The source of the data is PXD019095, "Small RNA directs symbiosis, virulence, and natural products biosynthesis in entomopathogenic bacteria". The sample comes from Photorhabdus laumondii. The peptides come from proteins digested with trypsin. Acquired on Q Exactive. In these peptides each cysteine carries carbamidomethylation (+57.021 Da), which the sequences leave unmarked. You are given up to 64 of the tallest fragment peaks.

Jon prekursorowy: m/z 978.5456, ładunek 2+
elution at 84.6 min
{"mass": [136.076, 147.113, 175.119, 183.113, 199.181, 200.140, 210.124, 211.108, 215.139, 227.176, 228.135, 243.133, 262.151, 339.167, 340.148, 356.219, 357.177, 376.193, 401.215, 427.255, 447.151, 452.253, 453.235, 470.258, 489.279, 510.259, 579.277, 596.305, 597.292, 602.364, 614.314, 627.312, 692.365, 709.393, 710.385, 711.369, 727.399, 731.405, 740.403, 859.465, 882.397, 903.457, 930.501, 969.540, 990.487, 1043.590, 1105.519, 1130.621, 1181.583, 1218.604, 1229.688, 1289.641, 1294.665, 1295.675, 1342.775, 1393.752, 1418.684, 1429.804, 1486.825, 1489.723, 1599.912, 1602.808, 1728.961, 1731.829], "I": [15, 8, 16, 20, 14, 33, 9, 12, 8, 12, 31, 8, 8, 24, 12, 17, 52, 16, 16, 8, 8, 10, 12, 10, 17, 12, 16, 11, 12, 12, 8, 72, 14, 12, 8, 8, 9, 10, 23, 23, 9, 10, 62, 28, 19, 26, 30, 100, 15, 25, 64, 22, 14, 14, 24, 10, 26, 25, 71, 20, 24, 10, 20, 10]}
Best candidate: QVEIGSLVSIAQEILNSR (confidence 99%)
Molecular formula: C84H146N24O29; Bonds covered: 16 of 17; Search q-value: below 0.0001; From protein: Type II toxin-antitoxin system HipA family toxin (GPY51_16220, A0A6L9JNE3); Order taken from the database: Q1-V2
What each peak is: 175.119 [y1]; 199.181 [int(IL-CO)]; 200.140 [a2]; 210.124 [b2-H2O]; 211.108 [b2-NH3]; 215.139 [int(EI-CO)]; 227.176 [int(IL)]; 228.135 [b2]; 243.133 [int(EI)]; 262.151 [y2]; 339.167 [b3-H2O]; 340.148 [b3-NH3]; 356.219 [int(EIL)]; 357.177 [b3]; 376.193 [y3]; 452.253 [b4-H2O]; 453.235 [b4-NH3]; 470.258 [b4]; 489.279 [y4]; 510.259 [b5-NH3]; 596.305 [b6-H2O]; 597.292 [b6-NH3]; 602.364 [y5]; 614.314 [b6]; 709.393 [b7-H2O]; 710.385 [b7-H2O isotope]; 727.399 [b7]; 731.405 [y6]; 859.465 [y7]; 930.501 [y8]; 969.540 [precursor-H2O++]; 1043.590 [y9]; 1130.621 [y10]; 1229.688 [y11]; 1342.775 [y12]; 1429.804 [y13]; 1486.825 [y14]; 1599.912 [y15]; 1728.961 [y16]